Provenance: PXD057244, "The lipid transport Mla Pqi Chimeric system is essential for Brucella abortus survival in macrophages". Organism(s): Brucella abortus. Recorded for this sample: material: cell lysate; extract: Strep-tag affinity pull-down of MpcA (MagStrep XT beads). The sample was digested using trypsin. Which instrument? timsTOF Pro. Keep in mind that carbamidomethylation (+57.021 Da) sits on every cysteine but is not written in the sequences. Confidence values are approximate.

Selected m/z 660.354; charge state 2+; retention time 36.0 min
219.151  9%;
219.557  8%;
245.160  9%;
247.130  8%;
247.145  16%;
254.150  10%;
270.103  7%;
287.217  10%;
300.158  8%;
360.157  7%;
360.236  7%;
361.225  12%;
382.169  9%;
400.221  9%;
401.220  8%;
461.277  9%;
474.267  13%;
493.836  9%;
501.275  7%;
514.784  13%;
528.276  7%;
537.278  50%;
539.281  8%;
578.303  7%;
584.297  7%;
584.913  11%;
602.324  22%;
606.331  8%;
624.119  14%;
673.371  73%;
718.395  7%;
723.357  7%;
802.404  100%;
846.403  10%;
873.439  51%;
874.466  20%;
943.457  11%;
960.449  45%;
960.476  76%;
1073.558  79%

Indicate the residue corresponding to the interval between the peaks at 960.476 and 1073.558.
A gap of 113.082 fits leucine or isoleucine (L/I), residue mass 113.084.

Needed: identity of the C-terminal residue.
R (arginine).

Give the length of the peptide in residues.
12 residues.

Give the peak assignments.
- 802.40: y(7)
- 1073.56: y(10)
- 960.48: y(9)
- 673.37: y(6)
- 873.44: y(8)
- 537.28: y(10)(2+)
- 602.32: y(5)
- 247.15: b(2)
- 474.27: y(4)
- 943.46: b(9)-18
- 219.15: a(2)
- 578.30: y(11)-17(2+)
- 528.28: y(10)-18(2+)

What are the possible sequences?
FVLSAEAQDLAR (confidence 0.99)